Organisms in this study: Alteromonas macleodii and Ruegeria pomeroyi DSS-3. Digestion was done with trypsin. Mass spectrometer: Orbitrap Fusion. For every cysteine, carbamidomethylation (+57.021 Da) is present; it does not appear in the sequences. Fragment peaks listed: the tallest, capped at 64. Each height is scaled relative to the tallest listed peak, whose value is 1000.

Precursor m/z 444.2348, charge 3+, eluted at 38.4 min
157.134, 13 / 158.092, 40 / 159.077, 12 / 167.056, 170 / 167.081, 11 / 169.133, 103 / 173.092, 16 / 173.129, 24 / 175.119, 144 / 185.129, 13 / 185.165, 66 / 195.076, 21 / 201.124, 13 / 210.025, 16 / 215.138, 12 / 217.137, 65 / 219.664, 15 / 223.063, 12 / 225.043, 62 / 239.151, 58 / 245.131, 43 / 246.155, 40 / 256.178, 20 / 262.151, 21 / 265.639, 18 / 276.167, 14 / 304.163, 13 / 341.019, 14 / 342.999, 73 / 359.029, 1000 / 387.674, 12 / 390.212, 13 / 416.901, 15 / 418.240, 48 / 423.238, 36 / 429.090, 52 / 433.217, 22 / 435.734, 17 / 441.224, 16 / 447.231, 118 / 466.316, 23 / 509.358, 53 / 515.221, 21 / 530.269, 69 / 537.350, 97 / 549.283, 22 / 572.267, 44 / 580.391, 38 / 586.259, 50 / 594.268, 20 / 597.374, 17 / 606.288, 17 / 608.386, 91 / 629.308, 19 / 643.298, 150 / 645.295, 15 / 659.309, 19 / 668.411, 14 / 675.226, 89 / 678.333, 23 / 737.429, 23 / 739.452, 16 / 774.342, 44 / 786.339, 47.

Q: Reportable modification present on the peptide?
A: Yes. Modification list: oxidation on M8.

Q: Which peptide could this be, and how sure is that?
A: VRPLAAEM[Oxidation]GNTR
ID confidence: almost certain

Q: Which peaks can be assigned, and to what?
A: 158.092 y1-17 | 175.119 y1 | 239.151 b2-17 | 256.178 b2 | 276.167 y2 | 390.212 y3 | 447.231 y4 | 466.316 b4 | 509.358 a5 | 530.269 y5-64 | 537.350 b5 | 580.391 a6 | 594.268 y5 | 608.386 b6 | 659.309 y6-64 | 737.429 b7